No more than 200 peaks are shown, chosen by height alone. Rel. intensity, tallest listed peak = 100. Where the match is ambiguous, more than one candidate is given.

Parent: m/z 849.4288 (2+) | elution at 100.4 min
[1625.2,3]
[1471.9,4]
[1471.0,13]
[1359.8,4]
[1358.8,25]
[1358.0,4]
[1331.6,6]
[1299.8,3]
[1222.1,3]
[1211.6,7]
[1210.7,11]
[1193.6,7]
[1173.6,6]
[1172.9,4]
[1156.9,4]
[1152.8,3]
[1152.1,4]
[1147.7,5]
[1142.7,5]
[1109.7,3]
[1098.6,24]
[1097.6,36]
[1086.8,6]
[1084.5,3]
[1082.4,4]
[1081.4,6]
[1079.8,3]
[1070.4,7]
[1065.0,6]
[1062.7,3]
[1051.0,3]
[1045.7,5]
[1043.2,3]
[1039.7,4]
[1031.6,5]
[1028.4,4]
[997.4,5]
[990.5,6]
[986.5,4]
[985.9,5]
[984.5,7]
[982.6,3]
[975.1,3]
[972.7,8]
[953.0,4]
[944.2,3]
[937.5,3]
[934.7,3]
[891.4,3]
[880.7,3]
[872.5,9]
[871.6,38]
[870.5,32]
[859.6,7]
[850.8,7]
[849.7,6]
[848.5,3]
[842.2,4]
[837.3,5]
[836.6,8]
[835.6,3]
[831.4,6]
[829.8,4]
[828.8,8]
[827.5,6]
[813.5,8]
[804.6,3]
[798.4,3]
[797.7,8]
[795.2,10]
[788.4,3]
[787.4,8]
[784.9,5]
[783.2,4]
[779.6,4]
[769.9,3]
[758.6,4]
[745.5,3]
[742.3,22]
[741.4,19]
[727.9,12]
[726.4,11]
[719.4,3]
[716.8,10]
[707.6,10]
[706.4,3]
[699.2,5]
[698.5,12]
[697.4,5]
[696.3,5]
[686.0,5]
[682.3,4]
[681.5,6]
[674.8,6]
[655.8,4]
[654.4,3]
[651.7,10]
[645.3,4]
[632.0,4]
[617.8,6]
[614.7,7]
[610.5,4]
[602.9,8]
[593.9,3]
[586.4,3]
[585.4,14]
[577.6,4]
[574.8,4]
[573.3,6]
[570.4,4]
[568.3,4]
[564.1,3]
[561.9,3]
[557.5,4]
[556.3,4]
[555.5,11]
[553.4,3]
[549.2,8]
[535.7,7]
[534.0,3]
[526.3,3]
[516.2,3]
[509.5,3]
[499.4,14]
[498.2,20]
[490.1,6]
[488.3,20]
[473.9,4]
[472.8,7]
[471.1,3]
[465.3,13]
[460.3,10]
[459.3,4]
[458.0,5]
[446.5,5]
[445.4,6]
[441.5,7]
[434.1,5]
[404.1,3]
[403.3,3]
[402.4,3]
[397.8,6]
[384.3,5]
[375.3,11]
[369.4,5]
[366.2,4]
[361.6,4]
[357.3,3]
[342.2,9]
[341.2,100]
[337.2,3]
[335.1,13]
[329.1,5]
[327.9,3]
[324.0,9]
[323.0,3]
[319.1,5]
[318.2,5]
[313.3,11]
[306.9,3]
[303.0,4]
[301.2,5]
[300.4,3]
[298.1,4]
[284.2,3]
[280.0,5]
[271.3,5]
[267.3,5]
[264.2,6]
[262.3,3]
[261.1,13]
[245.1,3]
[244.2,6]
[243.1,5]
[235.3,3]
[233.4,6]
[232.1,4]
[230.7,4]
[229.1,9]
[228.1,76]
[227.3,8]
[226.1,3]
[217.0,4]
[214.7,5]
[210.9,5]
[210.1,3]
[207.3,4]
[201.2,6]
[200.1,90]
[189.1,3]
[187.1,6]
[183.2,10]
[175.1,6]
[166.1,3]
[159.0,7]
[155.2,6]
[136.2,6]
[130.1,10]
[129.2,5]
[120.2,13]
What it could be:
* NILFINLEGWYC(+57.02)R (prob. 99%)
Mass error: +2.1 ppm | Intensity explained: 35% | Backbone bonds with an ion: 9 of 12 | Observed mass: 1696.843 Da | Residues whose order the peaks leave open: N1-I2, N6-L7, G9-W10
Peaks accounted for:
imm. F	120.2
imm. Y	136.2
y1	175.1
a2	200.1
b2-H2O	210.1
b2	228.1
a3	313.3
y2	335.1
b3	341.2
a4	460.3
b4	488.3
y3	498.2
b6-NH3	698.5
y5	741.4
y6	870.5
y8	1097.6
y8 iso1	1098.6
y9	1210.7
y9 iso1	1211.6
y11	1471.0
y11 iso1	1471.9

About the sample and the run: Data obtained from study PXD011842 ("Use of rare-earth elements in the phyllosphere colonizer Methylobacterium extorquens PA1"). This one is from Methylorubrum extorquens PA1. Conditions of this sample: strain: PA1; material: bacterial cells. For digestion, trypsin was used. Instrument: Orbitrap Fusion; fragmentation: HCD. Fragments were measured at unit resolution, so match them within 0.5 m/z.